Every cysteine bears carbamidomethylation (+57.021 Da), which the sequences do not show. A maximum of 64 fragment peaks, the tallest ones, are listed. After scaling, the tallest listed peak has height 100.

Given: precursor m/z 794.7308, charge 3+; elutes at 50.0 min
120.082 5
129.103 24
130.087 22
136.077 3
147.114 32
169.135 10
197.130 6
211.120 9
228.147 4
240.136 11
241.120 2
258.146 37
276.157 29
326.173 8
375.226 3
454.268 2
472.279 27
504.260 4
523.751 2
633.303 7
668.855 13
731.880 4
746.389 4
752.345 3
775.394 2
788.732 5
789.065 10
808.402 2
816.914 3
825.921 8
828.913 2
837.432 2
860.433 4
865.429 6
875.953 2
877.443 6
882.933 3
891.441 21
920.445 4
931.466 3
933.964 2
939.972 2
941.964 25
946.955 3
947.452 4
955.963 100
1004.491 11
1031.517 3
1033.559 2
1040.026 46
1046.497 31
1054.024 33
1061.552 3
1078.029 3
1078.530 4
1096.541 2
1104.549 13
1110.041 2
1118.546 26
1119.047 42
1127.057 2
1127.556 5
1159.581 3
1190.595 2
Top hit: ARFEELNADLFRSTMEPVEK, 99%
Mass error: +0.8 ppm
Share of listed intensity explained: 80%
Bonds covered: 16 of 19
Order taken from the database: A1-R2, F3-E4, F11-R12
Peak identities:
120.082: immonium F
129.103: y1-H2O
130.087: y1-NH3
147.114: y1
169.135: internal PV-CO
197.130: internal PV
211.120: b2-NH3
228.147: b2
258.146: y2-H2O
276.157: y2
326.173: internal EPV
375.226: y3
454.268: y4-H2O
472.279: y4
504.260: b4
523.751: b9++
633.303: b5
668.855: y11++
731.880: b12++
746.389: b6
775.394: b13++
788.732: precursor-H2O+++
789.065: precursor-NH3+++
816.914: b14-H2O++
825.921: b14++
860.433: b7
882.933: b15-NH3++
891.441: b15++
920.445: y8
931.466: b8
939.972: y16++
946.955: b16-H2O++
947.452: b16-NH3++
955.963: b16++
1004.491: b17++
1046.497: b9
1054.024: b18++
1078.029: y18++
1078.530: y18++ M+1
1110.041: b19-NH3++
1118.546: b19++
1119.047: b19++ M+1
1159.581: b10

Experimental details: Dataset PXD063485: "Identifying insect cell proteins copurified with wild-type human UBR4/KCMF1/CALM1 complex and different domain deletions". The sample derives from Trichoplusia ni. Sample conditions: strain: High Five cells; material: purified recombinant human UBR4/KCMF1/CALM1 complex with copurified insect proteins; extract: HisTrap affinity and size-exclusion purification. Protease for the digest: trypsin. These are HCD spectra acquired on Orbitrap Exploris 480.